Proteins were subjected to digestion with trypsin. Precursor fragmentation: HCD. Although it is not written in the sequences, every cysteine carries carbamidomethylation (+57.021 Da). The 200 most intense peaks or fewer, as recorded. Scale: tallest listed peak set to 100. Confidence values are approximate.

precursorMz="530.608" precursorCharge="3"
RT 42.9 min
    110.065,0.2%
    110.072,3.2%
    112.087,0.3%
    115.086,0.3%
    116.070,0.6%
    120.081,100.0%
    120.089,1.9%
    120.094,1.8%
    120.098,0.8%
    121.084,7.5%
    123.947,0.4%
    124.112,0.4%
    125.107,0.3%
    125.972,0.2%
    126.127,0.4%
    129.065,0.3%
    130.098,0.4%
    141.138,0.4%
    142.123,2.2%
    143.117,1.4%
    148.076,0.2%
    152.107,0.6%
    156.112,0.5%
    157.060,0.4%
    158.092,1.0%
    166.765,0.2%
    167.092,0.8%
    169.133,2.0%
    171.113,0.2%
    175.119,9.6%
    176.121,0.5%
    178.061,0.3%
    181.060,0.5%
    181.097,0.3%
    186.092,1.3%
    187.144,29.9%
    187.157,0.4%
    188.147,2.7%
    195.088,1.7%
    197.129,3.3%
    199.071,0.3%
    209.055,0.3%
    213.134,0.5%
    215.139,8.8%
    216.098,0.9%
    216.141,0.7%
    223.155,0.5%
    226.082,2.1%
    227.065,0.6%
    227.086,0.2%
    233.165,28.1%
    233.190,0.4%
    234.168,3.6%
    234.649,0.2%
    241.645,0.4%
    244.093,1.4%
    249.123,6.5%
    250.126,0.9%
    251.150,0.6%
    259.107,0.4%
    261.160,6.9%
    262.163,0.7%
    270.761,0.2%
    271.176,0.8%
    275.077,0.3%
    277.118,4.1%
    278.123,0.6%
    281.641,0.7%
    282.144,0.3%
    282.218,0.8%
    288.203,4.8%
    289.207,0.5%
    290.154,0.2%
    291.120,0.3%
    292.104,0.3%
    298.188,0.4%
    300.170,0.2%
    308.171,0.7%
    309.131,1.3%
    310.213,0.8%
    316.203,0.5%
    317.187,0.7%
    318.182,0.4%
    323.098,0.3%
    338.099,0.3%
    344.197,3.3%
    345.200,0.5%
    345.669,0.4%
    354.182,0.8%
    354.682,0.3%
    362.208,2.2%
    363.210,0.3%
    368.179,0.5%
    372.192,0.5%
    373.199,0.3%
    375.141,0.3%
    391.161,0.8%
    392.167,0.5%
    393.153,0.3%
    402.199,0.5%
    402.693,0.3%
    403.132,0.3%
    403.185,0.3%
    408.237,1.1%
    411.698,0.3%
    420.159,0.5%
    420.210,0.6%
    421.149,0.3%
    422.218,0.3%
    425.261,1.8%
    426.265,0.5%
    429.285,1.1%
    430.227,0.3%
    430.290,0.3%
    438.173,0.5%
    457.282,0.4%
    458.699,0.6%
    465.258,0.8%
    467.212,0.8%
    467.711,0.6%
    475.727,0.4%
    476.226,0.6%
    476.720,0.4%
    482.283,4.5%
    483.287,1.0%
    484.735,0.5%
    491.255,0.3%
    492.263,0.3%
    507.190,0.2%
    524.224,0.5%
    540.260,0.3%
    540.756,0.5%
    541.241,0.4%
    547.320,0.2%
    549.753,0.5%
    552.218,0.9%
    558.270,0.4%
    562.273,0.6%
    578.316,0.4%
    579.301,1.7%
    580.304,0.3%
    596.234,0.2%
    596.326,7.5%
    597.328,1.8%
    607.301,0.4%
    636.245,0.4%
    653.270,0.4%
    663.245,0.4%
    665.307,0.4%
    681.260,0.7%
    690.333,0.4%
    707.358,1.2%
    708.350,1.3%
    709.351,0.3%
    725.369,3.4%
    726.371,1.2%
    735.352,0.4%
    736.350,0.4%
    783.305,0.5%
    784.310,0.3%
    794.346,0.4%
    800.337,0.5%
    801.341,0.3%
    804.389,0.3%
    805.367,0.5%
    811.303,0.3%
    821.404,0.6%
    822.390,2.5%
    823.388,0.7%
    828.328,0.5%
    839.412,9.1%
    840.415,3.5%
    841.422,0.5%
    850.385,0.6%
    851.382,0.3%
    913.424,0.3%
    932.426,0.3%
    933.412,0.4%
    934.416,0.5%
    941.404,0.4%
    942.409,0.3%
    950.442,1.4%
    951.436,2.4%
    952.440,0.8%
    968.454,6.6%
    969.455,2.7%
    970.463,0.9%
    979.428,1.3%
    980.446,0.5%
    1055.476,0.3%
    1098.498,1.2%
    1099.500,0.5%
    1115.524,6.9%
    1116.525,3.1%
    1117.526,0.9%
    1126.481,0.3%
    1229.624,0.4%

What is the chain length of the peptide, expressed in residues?
It has 13 residues.

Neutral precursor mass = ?
M = (m/z − 1.00728) × 3 = 1588.802 Da.

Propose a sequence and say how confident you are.
FLTLFENENGHIR (almost certain, 99%)

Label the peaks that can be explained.
* 175.119 = y1
* 288.203 = y2
* 425.261 = y3
* 213.134 = y3^2
* 482.283 = y4
* 241.645 = y4^2
* 596.326 = y5
* 725.369 = y6
* 839.412 = y7
* 420.210 = y7^2
* 968.454 = y8
* 484.735 = y8^2
* 1115.524 = y9
* 558.270 = y9^2
* 261.160 = b2
* 362.208 = b3
* 708.350 = b12^2
* 158.092 = y1-NH3
* 271.176 = y2-NH3
* 408.237 = y3-NH3
* 465.258 = y4-NH3
* 579.301 = y5-NH3
* 290.154 = y5-NH3^2
* 707.358 = y6-H2O
* 354.182 = y6-H2O^2
* 821.404 = y7-H2O
* 822.390 = y7-NH3
* 411.698 = y7-NH3^2
* 950.442 = y8-H2O
* 951.436 = y8-NH3
* 475.727 = y8-H2O^2
* 1098.498 = y9-NH3
* 549.753 = y9-NH3^2
* 344.197 = b3-H2O
* 457.282 = b4-H2O
* 233.165 = a2
* 167.092 = internal GH-CO
* 187.144 = internal LT-CO
* 195.088 = internal GH
* 197.129 = internal LT-H2O
* 215.139 = internal LT
* 216.098 = internal EN-CO
* 223.155 = internal HI-CO
* 226.082 = internal EN-H2O
* 244.093 = internal EN
* 249.123 = internal FE-CO
* 251.150 = internal HI
* 259.107 = internal FE-H2O
* 277.118 = internal FE
* 308.171 = internal GHI
* 309.131 = internal NGH
* 391.161 = internal FEN
* 422.218 = internal NGHI
* 438.173 = internal ENGH
* 110.072 = Imm-H
* 112.087 = Imm-R-NH3
* 120.081 = Imm-F
* 176.121 = y1+i
* 188.147 = internal LT-CO+i
* 216.141 = internal LT+i
* 227.086 = internal EN-H2O+i
* 234.168 = a2+i
* 250.126 = internal FE-CO+i
* 262.163 = b2+i
* 278.123 = internal FE+i
* 289.207 = y2+i
* 345.200 = b3-H2O+i
* 354.682 = y6-H2O^2+i
* 363.210 = b3+i
* 426.265 = y3+i
* 483.287 = y4+i
* 580.304 = y5-NH3+i
* 597.328 = y5+i
* 726.371 = y6+i
* 823.388 = y7-NH3+i
* 840.415 = y7+i
* 841.422 = y7+2i
* 952.440 = y8-NH3+i
* 969.455 = y8+i
* 970.463 = y8+2i
* 1099.500 = y9-NH3+i
* 1116.525 = y9+i
* 1117.526 = y9+2i

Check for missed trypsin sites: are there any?
The peptide contains none.

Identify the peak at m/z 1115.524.
m/z: 1115.524 | Ion: y9 | Description: the last 9 residues (FENENGHIR), charge 1+

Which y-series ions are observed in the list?
y1, y2, y3, y4, y5, y6, y7, y8 and y9.